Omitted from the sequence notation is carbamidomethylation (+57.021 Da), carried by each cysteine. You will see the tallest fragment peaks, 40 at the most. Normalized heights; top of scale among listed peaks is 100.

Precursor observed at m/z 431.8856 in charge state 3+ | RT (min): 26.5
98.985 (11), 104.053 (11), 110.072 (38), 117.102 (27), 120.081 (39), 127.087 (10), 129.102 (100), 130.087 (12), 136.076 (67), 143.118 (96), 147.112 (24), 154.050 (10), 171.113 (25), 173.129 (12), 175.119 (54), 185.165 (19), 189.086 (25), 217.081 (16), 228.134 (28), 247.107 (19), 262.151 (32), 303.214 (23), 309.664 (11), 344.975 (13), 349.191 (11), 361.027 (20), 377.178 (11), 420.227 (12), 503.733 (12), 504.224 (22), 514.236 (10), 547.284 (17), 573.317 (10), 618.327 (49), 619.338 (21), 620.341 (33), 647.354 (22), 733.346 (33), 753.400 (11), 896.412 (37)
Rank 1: GIVQYDADEKR (0.99)
Elemental formula: C55H88N16O20
Calculated mass: 1292.6361 Da
Precursor error: -0.9 ppm
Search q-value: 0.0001
Neutral mass: 1292.635 Da
Residues whose order the peaks leave open: G1-I2, V3-Q4, D8-E9
Fragment annotation:
136.076  Y immonium
143.118  a2
171.113  b2
175.119  y1
228.134  internal VQ
303.214  y2
309.664  y5++
503.733  y8-H2O++
504.224  y8-NH3++
547.284  y4
618.327  y5
733.346  y6
896.412  y7

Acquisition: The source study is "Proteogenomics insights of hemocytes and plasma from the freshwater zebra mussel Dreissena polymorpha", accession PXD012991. organism=Dreissena polymorpha. The proteins had been digested by trypsin. The mass spectrometer used for acquisition was Q Exactive.